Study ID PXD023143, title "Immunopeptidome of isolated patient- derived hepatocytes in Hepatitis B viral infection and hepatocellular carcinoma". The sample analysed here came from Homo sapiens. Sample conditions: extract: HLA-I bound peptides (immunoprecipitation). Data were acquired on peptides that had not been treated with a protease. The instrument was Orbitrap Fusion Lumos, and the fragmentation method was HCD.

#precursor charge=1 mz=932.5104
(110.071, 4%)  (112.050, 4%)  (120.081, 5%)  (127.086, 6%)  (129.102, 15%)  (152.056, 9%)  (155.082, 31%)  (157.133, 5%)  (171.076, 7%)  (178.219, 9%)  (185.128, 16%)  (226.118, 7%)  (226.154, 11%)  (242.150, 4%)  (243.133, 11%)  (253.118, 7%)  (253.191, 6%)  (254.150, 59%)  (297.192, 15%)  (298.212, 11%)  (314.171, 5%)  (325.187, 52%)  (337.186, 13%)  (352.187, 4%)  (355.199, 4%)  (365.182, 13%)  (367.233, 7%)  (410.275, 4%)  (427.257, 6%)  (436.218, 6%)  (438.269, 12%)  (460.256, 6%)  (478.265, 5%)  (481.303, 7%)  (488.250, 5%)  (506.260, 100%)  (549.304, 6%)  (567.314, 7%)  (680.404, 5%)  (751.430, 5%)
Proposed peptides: {"LALEPGVAY": 0.99}
Modified residues: none
Formula: C44H69N9O13
Precursor mass error: +1.8 ppm
Share of listed intensity explained: 54%
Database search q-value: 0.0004
Source protein: Nucleolar complex protein 2 homolog (NOC2L, Q9Y3T9)
Protein positions: 366-374
Taxon: Homo sapiens
Residues whose order the peaks leave open: L1-A2, P5-G6
Peak labels:
506.260: y5
254.150: int. PGV
325.187: int. PGVA
185.128: b2
298.212: b3
253.118: y2
427.257: b4
314.171: int. ALE
157.133: a2
680.404: b7
751.430: b8
352.187: y3